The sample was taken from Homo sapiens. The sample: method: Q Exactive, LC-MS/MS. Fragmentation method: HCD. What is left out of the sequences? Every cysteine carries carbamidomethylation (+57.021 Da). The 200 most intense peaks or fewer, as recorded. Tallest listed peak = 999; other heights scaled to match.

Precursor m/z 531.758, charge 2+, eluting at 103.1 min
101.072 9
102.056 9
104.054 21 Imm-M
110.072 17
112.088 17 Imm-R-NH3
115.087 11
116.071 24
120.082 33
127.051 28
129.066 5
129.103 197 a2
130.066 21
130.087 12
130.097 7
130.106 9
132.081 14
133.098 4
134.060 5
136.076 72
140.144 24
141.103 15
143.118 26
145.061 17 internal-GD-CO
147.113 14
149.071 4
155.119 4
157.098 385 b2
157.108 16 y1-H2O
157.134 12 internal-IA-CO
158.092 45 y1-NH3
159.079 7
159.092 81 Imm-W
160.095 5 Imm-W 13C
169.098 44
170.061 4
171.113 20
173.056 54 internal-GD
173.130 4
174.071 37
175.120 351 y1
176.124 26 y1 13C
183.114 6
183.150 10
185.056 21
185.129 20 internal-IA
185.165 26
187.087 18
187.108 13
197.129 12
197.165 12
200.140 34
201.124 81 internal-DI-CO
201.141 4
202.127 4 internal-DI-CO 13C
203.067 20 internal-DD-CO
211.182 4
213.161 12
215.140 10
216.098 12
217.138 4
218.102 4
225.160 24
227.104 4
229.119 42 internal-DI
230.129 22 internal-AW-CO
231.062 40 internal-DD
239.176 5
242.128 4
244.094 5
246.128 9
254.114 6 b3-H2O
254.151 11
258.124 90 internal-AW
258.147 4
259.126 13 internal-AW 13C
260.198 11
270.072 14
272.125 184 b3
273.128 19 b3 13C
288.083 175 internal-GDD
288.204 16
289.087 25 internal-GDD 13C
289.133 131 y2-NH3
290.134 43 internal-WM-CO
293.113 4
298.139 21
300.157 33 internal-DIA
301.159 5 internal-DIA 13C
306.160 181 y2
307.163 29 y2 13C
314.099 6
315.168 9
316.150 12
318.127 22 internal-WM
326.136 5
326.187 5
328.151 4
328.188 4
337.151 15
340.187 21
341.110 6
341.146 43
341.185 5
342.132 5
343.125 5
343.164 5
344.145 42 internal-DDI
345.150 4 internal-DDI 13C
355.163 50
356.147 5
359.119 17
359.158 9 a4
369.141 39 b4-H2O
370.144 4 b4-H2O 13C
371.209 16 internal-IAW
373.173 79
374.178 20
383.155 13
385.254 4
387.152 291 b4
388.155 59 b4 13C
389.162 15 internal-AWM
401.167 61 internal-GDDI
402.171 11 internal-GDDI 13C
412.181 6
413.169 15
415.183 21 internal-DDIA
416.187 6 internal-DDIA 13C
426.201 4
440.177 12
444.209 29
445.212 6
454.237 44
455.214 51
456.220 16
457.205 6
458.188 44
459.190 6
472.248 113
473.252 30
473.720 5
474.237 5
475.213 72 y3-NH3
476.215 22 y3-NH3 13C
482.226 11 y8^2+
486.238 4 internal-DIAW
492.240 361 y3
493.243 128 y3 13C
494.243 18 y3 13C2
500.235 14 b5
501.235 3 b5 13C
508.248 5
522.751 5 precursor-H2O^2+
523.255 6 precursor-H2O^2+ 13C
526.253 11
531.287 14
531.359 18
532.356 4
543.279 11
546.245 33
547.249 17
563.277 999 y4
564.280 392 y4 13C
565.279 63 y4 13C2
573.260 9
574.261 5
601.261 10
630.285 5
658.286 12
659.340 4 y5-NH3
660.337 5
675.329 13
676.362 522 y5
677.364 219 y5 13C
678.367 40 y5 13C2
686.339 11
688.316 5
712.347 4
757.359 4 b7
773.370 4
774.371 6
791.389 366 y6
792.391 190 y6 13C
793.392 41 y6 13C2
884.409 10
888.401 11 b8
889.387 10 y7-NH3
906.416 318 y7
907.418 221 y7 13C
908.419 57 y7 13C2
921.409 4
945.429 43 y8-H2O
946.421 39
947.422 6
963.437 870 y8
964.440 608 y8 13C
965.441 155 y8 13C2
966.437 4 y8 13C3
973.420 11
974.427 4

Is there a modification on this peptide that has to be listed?
None.

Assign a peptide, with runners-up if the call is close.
{"VGDDIAWMR": "near certain"}

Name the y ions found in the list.
y1, y2, y3, y4, y5, y6, y7 and y8.